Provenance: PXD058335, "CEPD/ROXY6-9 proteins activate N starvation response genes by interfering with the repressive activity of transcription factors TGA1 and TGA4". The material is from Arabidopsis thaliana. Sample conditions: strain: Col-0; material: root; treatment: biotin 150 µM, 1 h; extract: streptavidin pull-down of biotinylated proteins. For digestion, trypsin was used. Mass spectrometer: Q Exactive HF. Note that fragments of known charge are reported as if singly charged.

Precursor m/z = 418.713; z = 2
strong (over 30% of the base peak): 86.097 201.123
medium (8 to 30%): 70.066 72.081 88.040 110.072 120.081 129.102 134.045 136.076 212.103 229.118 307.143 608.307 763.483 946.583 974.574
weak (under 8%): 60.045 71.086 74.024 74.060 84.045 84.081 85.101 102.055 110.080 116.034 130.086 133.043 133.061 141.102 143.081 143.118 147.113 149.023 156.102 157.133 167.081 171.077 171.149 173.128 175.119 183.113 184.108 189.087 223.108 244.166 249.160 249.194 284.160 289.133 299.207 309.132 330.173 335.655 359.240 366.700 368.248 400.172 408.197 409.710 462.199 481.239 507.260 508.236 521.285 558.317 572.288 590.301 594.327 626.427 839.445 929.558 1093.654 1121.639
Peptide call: DITSLC(+57.02)K
Certainty: 80%
Observed mass: 835.411 Da
Assigned peaks:
201.123  a2
86.097  imm. L/I
608.307  y5
307.143  y2
88.040  a1
129.102  y1-H2O
229.118  b2
507.260  y4
84.081  imm. K-NH3
147.113  y1
189.087  int TS
409.710  precursor-H2O^2
133.043  imm. C(cam)
60.045  imm. S
130.086  y1-NH3
74.060  imm. T
171.077  int TS-H2O
289.133  y2-H2O
462.199  int TSLC(+57.02)
590.301  y5-H2O